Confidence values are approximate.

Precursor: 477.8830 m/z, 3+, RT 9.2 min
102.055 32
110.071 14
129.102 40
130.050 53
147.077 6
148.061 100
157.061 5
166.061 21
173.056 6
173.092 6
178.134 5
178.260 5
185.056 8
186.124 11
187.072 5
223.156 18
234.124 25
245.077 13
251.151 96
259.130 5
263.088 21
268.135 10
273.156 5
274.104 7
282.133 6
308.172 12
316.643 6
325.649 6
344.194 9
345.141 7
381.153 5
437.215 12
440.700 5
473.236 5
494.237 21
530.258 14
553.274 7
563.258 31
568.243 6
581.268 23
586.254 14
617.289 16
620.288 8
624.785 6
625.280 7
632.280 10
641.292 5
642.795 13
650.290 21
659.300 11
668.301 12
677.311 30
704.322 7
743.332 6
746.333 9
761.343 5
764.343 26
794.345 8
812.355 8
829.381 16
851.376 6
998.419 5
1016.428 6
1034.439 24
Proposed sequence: LHGEGSSSGKATGDE, probability 99%
PTMs: none; Calculated mass: 1430.6274 Da; Bond coverage: 10 of 14; Species: Homo sapiens; Order not shown by the fragments: L1-H2, K10-G13
Peak annotations:
y(1)	148.061
y(2)	263.088
y(6)	620.288
y(7)	677.311
y(8)	764.343
y(9)	851.376
b(2)	251.151
b(3)	308.172
b(4)	437.215
b(5)	494.237
b(6)	581.268
b(7)	668.301
b(9)	812.355
b(14)++	642.795
y(1)-H2O	130.050
y(2)-H2O	245.077
y(7)-H2O	659.300
y(8)-H2O	746.333
b(6)-H2O	563.258
b(6)-H2O++	282.133
b(7)-H2O	650.290
b(7)-H2O++	325.649
b(9)-H2O	794.345
a(2)	223.156
a(6)	553.274
GD internal	173.056
AT internal	173.092
GK internal	186.124
GE internal	187.072
SGK internal	273.156
EGS internal	274.104
SGKA internal	344.194
ATGD internal	345.141
HGEG internal	381.153
Imm-E	102.055
Imm-H	110.071

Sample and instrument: Sampled organism(s): Homo sapiens. Experimental condition: material: cell lysate affinity pull-down; extract: anti-HA pull-down. Protease used: Glu-C. Instrument: Orbitrap Fusion Lumos, HCD.